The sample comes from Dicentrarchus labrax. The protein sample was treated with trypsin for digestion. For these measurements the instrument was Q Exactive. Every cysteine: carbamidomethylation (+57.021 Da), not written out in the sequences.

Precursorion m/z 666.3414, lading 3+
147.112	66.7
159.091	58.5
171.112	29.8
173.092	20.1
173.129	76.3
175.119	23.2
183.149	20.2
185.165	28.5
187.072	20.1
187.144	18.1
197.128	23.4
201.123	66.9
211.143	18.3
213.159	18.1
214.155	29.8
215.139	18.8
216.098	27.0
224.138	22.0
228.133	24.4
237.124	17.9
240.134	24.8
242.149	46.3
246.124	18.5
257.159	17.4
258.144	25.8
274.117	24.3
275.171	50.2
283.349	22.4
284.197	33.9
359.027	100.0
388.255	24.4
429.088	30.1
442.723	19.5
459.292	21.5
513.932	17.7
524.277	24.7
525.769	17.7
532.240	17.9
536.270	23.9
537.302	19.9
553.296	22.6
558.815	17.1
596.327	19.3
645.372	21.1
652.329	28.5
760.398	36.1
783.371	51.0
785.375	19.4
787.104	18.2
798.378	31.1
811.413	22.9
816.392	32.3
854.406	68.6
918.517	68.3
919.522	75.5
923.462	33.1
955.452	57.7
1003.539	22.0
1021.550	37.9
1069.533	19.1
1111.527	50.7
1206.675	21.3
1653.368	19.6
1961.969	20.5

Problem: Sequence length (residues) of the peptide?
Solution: Its length is 18 residues.

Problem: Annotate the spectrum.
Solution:
147.11	y(1)
275.17	y(2)
537.30	y(4)
652.33	y(5)
783.37	y(6)
854.41	y(7)
955.45	y(8)
242.15	b(2)
816.39	b(8)
257.16	y(2)-H2O
258.14	y(2)-NH3
525.77	y(9)-H2O^2+
224.14	b(2)-H2O
553.30	b(5)-H2O
798.38	b(8)-H2O
214.16	a(2)
228.13	internal GGL
284.20	internal GLL

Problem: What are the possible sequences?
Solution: QIVTEMGGLLTAMDYVQK
ID confidence: 99%

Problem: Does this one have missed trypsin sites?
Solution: Zero.

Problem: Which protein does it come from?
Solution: Signal transducer and activator of transcription (stat3, A0A8C4NU05), residues 217 to 234.